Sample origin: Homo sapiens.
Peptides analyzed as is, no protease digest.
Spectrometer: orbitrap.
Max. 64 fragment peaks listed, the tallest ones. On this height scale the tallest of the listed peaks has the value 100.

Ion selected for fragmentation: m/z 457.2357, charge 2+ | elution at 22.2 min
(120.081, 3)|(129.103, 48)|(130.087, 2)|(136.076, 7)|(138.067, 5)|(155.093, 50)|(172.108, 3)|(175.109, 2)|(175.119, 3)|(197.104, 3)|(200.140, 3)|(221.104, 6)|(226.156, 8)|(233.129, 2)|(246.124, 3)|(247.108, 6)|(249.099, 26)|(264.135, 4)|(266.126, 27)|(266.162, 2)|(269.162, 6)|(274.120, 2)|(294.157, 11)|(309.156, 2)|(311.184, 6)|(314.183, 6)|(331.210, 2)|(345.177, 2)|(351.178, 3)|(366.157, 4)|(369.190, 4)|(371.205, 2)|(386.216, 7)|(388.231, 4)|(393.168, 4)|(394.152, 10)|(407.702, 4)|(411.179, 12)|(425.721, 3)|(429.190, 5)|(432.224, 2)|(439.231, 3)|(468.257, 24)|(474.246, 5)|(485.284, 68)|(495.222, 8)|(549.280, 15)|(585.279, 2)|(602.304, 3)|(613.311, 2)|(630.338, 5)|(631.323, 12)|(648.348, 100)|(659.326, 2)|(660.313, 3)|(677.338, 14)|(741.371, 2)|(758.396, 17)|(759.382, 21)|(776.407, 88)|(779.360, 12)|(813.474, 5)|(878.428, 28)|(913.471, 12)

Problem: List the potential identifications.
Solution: HQYPGRGV (prob. 99%)

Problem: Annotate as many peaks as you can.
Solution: 648.348 [y6], 776.407 [y7], 485.284 [y5], 266.126 [b2], 249.099 [b2-NH3], 468.257 [y5-NH3], 759.382 [y7-NH3], 779.360 [b7-NH3], 411.179 [b3-H2O], 913.471 [p], 631.323 [y6-NH3], 136.076 [immonium Y], 311.184 [internal PGR], 314.183 [y3-NH3], 429.190 [b3], 474.246 [internal YPGR], 388.231 [y4], 175.109 [y2], 371.205 [y4-NH3], 331.210 [y3]

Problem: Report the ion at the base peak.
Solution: The annotation at m/z 648.348 is y6, which stands for the last 6 residues (YPGRGV), charge 1+.

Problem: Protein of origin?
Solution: Golgi resident protein GCP60 (ACBD3, Q9H3P7), residues 496 to 503.